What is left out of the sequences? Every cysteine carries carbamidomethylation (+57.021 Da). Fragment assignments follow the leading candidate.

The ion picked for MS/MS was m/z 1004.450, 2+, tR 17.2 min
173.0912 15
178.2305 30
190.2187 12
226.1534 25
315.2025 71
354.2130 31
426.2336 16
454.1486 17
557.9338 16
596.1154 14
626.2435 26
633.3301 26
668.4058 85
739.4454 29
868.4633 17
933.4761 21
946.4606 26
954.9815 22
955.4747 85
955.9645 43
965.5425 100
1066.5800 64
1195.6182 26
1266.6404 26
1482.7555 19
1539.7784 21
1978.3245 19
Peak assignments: y(3) = 315.2025, y(6) = 668.4058, y(7) = 739.4454, y(9) = 965.5425, y(10) = 1066.5800, y(11) = 1195.6182, y(14) = 1482.7555, y(15) = 1539.7784, b(2) = 173.0912, y(4)-NH3 = 426.2336, precursor-H3PO4++ = 955.4747, int(PK) = 226.1534, int(PKQ) = 354.2130
Leading candidate: TAS(ph)EGSEAETPEAPKQPAK, probability 0.75 / TASEGS(ph)EAETPEAPKQPAK, probability 0.10 / T(ph)ASEGSEAETPEAPKQPAK, probability 0.05
Protein: La-related protein 7 (Larp7, Q05CL8); Precursor neutral mass: 2006.885 Da

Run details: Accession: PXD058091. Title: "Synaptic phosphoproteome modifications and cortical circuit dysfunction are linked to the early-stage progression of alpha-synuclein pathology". Origin (species): Mus musculus. Experimental condition: strain: C57; material: sensorimotor cortex homogenate; treatment: alpha-synuclein preformed fibrils; time: 3 months post-injection; extract: phosphopeptide enrichment (PolyMAC). Enzymatic digestion was performed using trypsin. Instrument: Orbitrap Fusion Lumos (fragmentation by HCD).